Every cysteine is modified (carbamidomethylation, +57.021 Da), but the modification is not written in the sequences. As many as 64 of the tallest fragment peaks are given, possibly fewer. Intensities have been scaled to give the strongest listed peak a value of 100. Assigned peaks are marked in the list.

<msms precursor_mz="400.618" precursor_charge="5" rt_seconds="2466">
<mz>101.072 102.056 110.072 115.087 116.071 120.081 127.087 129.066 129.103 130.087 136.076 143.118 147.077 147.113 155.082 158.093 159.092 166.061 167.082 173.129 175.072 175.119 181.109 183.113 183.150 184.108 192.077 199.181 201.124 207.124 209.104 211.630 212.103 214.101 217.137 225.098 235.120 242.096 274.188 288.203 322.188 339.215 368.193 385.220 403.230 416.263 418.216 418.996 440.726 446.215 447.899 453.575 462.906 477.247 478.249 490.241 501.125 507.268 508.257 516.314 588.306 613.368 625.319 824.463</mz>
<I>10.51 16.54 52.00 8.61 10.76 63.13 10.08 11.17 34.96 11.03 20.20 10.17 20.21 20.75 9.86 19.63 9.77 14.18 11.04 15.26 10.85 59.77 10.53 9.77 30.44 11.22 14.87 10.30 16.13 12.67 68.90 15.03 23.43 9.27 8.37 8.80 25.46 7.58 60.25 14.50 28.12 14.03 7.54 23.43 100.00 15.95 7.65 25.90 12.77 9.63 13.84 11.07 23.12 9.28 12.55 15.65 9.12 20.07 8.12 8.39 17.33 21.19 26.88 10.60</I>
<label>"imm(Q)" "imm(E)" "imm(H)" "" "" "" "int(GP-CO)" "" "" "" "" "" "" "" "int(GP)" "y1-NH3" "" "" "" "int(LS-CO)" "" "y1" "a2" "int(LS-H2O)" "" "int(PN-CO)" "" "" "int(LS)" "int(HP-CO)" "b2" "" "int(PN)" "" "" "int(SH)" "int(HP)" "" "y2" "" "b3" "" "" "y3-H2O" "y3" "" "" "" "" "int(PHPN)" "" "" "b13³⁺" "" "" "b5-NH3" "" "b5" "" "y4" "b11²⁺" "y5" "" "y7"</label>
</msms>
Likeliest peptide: AHLQGPLSHPHPNPIEVR
How sure: very strong
Mods: none | Share of listed intensity explained: 57% | From protein: WD repeat and FYVE domain-containing protein 3 (WDFY3, Q8IZQ1) | Protein's organism: Homo sapiens | Residues the ladder does not order: A1-H2, Q4-G5, P6-H11, P12-N13

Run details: The sample material stems from Homo sapiens. Experimental condition: material: bladder tissue; method: LC-MS/MS, Q Exactive HF. Protease: trypsin. The technique used to fragment the peptides was HCD.